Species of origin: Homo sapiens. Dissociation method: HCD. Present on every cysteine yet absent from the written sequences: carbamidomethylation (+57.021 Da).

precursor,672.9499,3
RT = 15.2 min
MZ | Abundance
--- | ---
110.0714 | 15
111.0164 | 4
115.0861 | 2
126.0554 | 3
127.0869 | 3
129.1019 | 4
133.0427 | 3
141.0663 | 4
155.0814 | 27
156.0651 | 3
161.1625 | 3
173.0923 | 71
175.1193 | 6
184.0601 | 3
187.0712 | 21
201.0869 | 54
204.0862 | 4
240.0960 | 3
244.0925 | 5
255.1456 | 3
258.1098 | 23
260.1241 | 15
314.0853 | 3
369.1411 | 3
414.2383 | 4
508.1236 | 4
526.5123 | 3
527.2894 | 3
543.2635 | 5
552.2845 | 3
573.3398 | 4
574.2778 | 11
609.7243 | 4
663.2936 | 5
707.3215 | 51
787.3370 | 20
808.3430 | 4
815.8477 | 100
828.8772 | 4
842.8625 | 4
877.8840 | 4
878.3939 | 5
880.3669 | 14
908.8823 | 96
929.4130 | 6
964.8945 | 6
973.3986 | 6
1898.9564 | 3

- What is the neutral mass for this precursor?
  2015.828 Da, where the mass equals 3 times (m/z − 1.00728).

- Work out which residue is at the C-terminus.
  R, arginine.

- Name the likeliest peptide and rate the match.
  1. AEGEGCAPCRPEECAAPR (0.99)

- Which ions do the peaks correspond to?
  imm C(cam): 133.0427
a2: 173.0923
y1: 175.1193
internal-EG: 187.0712
b2: 201.0869
b3-H2O: 240.0960
internal-GEG: 244.0925
y2-NH3: 255.1456
b3: 258.1098
b4-H2O: 369.1411
y9++: 543.2635
y5: 574.2778
y11-NH3++: 663.2936
y12++: 707.3215
y13++: 787.3370
y14++: 815.8477
y15++: 880.3669
y16++: 908.8823
y8: 929.4130
y17-NH3++: 964.8945
y17++: 973.3986

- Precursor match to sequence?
  The error is +1.5 ppm, given a calculated m/z of 672.9489.